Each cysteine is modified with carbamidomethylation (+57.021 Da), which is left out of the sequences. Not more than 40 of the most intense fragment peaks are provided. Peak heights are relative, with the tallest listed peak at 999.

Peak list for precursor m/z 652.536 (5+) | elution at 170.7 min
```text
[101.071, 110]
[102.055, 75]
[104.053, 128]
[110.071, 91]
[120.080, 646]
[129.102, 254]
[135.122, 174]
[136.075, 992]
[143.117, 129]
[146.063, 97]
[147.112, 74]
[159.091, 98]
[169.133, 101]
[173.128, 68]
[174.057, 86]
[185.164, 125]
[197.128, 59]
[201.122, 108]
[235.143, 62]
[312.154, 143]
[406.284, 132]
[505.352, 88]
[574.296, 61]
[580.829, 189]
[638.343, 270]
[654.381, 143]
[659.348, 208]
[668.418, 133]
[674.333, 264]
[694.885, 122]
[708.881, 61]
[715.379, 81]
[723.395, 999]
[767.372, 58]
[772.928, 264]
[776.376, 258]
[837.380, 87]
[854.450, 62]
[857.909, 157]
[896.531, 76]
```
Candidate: (pyro)-QAPASRNEKAPVDFGYVGIDSILEQMRRK (prob. 0.90)
Calculated monoisotopic mass: 3257.6615 Da
Intensity explained: 74%
Protein match: Septin-9 (SEPTIN9, Q9UHD8)
Position in protein: 263-291
Neutral mass: 3257.644 Da
Residues whose order the peaks leave open: Q1-E8, K9-D13, F14-G15, S21-R28
Assigned peaks: 101.071 imm Q, 102.055 imm E, 104.053 imm M, 120.080 imm F, 129.102 y1-H2O, 136.075 imm Y, 147.112 y1, 169.133 internal PV-CO, 173.128 internal SI-CO, 197.128 internal PV, 201.122 internal SI, 312.154 internal PVD, 580.829 y9++, 638.343 y10++, 674.333 b13++, 694.885 y11++, 723.395 y12++, 767.372 b15-H2O++, 772.928 y13++, 776.376 b15++, 837.380 b8, 857.909 b16++

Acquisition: Sample organism: Homo sapiens. Digestion enzyme: trypsin. Fragmentation mode: HCD.